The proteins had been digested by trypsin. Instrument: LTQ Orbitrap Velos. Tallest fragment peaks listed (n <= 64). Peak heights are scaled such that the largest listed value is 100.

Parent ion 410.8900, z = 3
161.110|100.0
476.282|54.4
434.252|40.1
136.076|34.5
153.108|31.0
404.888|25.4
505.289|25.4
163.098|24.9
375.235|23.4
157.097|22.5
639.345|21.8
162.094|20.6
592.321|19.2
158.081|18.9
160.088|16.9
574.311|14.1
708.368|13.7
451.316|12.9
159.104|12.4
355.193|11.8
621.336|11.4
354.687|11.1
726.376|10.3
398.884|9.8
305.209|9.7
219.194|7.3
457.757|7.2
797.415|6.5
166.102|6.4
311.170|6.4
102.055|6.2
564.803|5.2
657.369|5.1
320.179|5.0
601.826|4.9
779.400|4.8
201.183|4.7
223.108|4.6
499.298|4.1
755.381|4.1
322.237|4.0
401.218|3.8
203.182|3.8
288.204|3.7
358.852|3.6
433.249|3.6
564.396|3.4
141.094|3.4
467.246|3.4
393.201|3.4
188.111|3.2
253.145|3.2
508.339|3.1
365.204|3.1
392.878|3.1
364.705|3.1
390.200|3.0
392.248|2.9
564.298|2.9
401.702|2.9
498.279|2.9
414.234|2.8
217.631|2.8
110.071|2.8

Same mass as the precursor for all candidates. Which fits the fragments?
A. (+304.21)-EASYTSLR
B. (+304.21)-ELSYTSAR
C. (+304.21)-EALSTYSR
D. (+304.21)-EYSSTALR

(+304.21)-EASYTSLR, option A. Matches among the b and y ions: 11 for A, 2 for B, 4 for C and 3 for D.

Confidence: near certain, 99%
Peak identities:
476.282: y4
434.252: b1
136.076: imm(Y)
404.888: precursor-H2O+++
505.289: b2
375.235: y3
639.345: y5
592.321: b3
574.311: b3-H2O
708.368: y6-H2O
621.336: y5-H2O
354.687: y6-H2O++
726.376: y6
797.415: y7
311.170: y5-H2O++
102.055: imm(E)
320.179: y5++
779.400: y7-H2O
755.381: b4
288.204: y2
390.200: y7-H2O++